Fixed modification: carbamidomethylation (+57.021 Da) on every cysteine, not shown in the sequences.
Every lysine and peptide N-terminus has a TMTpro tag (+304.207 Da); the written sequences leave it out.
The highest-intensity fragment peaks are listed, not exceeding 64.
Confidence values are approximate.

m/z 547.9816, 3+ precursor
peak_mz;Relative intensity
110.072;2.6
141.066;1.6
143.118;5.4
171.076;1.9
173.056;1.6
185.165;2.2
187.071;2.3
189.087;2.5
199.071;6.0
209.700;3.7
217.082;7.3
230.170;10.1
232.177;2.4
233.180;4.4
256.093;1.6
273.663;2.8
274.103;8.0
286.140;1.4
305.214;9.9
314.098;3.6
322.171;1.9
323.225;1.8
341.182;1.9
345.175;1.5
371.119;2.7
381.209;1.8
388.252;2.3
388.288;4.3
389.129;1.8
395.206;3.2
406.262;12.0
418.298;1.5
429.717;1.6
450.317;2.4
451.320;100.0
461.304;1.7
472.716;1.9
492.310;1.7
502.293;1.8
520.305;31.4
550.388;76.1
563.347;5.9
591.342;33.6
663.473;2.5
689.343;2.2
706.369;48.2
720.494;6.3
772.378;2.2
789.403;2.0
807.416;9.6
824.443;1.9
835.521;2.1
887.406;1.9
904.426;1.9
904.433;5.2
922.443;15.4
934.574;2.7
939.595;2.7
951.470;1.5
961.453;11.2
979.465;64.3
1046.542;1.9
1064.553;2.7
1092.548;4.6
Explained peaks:
173.06  DG internal
187.07  AD internal
189.09  DT-CO internal
199.07  DT-H2O internal
217.08  DT internal
256.09  TDG-H2O internal
274.10  TDG internal
286.14  DGL internal
305.21  whole tag
389.13  DTDG internal
406.26  b1
451.32  y1
492.31  a2
502.29  b2-H2O
520.31  b2
550.39  y2
563.35  a3
591.34  b3
663.47  y3
689.34  b4-NH3
706.37  b4
720.49  y4
789.40  b5-H2O
807.42  b5
835.52  y5
904.43  b6-H2O
922.44  b6
951.47  a7
961.45  b7-H2O
979.47  b7
1064.55  a8
1092.55  b8
Best hit: TNADTDGLVK - 0.99
Mods: only the fixed ones; Precursor mass error: -0.0 ppm; Share of listed intensity explained: 85%; Backbone bonds with an ion: 9 of 9; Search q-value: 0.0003; Protein match: Dihydrolipoyl dehydrogenase (DLD, A0A9F5JBR0); Species: Python bivittatus; Order not fixed by the main ion series: none

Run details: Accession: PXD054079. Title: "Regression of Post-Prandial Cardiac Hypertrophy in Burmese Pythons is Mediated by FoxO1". The sample was sourced from Python bivittatus. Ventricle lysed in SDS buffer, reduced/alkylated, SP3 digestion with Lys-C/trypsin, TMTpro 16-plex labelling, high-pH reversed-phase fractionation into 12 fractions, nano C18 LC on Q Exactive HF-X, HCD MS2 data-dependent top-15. Experimental condition: material: heart ventricle tissue; mixed: pooled feeding timepoints (TMT multiplex). Proteins were proteolysed with trypsin. The experiment used Q Exactive HF-X as its mass spectrometer. The peak lists were processed by MaxQuant, which moves fragments of known charge to their 1+ m/z.